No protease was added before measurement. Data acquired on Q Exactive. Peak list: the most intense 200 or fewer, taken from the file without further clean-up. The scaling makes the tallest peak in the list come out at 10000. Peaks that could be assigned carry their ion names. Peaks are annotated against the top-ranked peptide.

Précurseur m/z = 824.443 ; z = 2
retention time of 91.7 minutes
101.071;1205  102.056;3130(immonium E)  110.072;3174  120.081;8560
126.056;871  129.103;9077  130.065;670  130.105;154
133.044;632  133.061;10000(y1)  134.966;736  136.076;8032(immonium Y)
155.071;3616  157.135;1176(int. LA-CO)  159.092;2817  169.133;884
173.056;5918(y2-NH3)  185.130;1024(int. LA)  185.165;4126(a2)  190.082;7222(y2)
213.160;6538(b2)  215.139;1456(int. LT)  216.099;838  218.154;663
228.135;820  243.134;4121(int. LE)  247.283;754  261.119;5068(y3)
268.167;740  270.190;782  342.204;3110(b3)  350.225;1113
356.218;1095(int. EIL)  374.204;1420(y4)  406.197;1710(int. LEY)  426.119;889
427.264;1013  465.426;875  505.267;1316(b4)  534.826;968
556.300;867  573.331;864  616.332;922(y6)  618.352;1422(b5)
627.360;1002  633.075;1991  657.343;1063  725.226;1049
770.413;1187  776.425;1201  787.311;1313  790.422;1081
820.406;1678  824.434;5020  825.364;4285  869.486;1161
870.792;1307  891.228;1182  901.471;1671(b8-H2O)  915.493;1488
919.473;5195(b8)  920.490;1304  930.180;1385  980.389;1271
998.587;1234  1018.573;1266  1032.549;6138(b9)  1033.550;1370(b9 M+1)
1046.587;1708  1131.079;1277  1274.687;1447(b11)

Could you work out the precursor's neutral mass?
Using (m/z − 1.00728) × 2, the mass is 1646.871 Da.

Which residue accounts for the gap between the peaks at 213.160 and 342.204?
With a residue mass of 129.043, glutamate (E) matches the gap of 129.044.

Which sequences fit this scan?
VLEYLTAEILELAGN (99%)

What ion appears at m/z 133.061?
At m/z 133.061 the ion is y1, which denotes the last residue (N), charge 1+.

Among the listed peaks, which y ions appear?
y1, y2, y3, y4 and y6.